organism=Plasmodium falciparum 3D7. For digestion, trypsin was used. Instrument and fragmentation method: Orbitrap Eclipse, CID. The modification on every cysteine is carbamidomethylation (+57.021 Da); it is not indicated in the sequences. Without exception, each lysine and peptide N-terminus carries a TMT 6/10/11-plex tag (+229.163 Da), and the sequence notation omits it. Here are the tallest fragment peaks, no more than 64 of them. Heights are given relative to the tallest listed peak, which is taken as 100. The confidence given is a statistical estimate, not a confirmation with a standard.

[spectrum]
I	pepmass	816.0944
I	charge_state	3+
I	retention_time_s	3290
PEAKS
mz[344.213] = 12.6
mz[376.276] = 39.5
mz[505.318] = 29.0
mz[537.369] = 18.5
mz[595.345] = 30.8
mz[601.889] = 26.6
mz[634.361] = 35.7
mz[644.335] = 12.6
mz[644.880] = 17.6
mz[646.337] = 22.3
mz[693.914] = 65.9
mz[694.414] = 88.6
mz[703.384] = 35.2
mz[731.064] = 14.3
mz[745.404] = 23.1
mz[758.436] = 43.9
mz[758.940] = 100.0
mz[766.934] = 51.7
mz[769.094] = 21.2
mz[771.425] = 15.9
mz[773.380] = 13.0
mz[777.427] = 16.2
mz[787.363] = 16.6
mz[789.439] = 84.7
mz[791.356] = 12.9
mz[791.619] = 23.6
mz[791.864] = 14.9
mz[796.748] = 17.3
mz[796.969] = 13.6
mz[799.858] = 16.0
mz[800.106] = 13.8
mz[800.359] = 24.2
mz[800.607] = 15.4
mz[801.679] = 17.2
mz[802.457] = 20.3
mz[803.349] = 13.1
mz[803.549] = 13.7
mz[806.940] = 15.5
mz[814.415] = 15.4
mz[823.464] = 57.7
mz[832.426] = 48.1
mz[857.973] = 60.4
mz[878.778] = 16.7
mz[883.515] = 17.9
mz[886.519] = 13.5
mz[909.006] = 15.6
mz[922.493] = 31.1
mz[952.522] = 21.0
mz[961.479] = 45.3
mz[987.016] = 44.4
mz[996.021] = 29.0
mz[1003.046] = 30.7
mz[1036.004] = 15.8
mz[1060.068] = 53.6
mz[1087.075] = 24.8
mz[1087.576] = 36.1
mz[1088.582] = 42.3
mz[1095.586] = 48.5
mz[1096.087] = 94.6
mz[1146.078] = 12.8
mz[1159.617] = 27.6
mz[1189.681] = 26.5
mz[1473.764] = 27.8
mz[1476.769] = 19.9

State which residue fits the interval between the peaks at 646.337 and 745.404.
Peak-to-peak difference 99.067; matches valine (V), residue mass 99.068.

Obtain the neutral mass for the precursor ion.
2445.261 Da, where the mass equals 3 times (m/z − 1.00728).

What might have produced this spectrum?
NTSNVSEVVKES(+79.97)EEK (confidence 99%)

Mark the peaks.
b10++ 758.940, y8-H3PO4++ 694.414, b12-H3PO4++ 857.973, b11++ 823.464, b7+ 961.479, b14-H3PO4++ 987.016, y1+ 376.276, y3+ 634.361, y4-H3PO4+ 703.384, b13-H3PO4++ 922.493, y6-H3PO4++ 595.345, y14-H3PO4++ 1003.046, y2+ 505.318, b9+ 1159.617, y6-H3PO4+ 1189.681, b5+ 745.404, b4+ 646.337, y13-H3PO4++ 952.522, y10-H3PO4++ 802.457, y7-H3PO4++ 644.880, b14++ 1036.004, y12-H3PO4++ 909.006, b1+ 344.213, y6++ 644.335

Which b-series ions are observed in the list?
b1, b4, b5, b7, b9, b10, b11 and b14.

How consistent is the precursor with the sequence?
Taking 816.0942 as the calculated m/z, the error equals +0.2 ppm.